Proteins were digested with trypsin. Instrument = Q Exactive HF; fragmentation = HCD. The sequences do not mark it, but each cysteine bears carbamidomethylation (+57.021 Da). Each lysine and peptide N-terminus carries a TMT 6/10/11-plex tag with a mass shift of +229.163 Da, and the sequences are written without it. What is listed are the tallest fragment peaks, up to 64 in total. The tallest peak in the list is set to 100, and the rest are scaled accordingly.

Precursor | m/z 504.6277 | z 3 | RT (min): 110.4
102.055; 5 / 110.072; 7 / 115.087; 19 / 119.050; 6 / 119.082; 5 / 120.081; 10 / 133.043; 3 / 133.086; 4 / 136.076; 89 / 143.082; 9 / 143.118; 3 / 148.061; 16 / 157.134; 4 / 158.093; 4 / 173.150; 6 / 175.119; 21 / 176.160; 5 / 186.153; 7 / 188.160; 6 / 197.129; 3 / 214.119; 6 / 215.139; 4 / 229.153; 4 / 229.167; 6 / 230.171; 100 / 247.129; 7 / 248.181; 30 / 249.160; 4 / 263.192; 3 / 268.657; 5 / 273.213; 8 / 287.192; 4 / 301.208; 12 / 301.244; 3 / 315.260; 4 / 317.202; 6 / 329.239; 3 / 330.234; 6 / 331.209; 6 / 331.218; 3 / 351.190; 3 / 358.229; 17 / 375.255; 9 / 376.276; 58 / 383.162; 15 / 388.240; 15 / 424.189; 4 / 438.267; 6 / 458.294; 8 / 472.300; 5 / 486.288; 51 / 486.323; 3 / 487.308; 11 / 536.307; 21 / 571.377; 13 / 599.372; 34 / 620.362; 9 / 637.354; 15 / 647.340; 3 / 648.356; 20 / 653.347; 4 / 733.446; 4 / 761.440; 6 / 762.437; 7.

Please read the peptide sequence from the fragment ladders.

The precursor sits at m/z 504.6277 with charge 3+, so the neutral mass is 1510.861 Da.

The y ladder begins at 19.018 (water plus a proton) and is read from the C-terminus:
y1 376.276: +357.258 = K(+229.16)
y2 536.307: +160.031 = C(+57.02)
y3 637.354: +101.047 = T
Delta mass, final y ion to intact peptide (MH+): 874.51 = an unresolved gap

b series, read from the N-terminus, beginning at a proton (1.007):
b1 287.192: +286.185 = G with the terminal +229.16
b2 358.229: +71.037 = A
b3 486.288: +128.059 = Q
b4 599.372: +113.084 = L/I
b5 762.437: +163.065 = Y

Between the cleavages of b 762.437 and y 637.354, by the precursor mass: 113.08 = L/I

GAQLYLTCK matches; calculated mass 1510.858 Da. These steps cannot tell L from I.

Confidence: 99%
Fragment matches:
imm(C(cam)) 133.043
imm(Y) 136.076
intact tag 230.171
y2^2+ 268.657
b1 287.192
a2 330.234
b2 358.229
y1 376.276
a3 458.294
b3 486.288
y2 536.307
a4 571.377
b4 599.372
y3 637.354
b5 762.437